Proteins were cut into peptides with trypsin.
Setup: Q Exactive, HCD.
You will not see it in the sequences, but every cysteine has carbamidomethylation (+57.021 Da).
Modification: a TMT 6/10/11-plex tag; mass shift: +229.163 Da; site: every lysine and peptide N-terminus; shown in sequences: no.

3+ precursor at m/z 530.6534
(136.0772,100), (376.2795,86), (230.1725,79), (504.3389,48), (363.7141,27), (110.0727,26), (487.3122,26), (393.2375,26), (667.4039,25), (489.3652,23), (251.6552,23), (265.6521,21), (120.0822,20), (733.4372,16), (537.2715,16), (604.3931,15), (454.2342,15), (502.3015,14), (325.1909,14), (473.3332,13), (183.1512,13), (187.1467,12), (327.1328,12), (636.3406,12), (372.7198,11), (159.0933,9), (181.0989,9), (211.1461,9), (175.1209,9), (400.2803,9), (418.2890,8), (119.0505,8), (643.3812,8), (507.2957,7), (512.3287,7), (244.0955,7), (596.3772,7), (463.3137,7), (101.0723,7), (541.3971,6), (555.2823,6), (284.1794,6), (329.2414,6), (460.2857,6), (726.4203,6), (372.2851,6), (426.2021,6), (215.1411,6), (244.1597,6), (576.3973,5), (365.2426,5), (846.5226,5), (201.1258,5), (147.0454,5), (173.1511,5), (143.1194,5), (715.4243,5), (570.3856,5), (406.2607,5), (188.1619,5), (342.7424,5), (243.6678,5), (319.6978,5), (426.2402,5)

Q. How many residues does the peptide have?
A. Number of residues: 9.

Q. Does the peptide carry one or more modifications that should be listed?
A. No modification to report.

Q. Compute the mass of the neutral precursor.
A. That works out to 1588.938 Da: (m/z − 1.00728) × 3.

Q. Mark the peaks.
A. 110.07: imm(H), 136.08: imm(Y), 187.15: LT-CO internal, 215.14: LT internal, 230.17: tag ion, 265.65: b2++, 363.71: b4-H2O++, 365.24: a1, 372.72: b4++, 376.28: y1, 393.24: b1, 489.37: y2, 502.30: a2, 604.39: y3, 643.38: b3, 715.42: y4-H2O, 726.42: b4-H2O, 733.44: y4, 846.52: y5

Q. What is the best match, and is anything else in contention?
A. YHLTIEDLK
P(correct): 99%

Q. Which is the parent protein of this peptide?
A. Keratin, type I cytoskeletal 28 (Krt28, A6BLY7, Mus musculus), residues 138 to 146.

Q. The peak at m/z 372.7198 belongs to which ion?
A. Identity of m/z 372.7198: b4++ - the first 4 residues (YHLT), charge 2+.

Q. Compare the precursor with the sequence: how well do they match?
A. Theoretical m/z 530.6483; mass error +9.6 ppm.

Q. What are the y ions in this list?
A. y1, y2, y3, y4 and y5.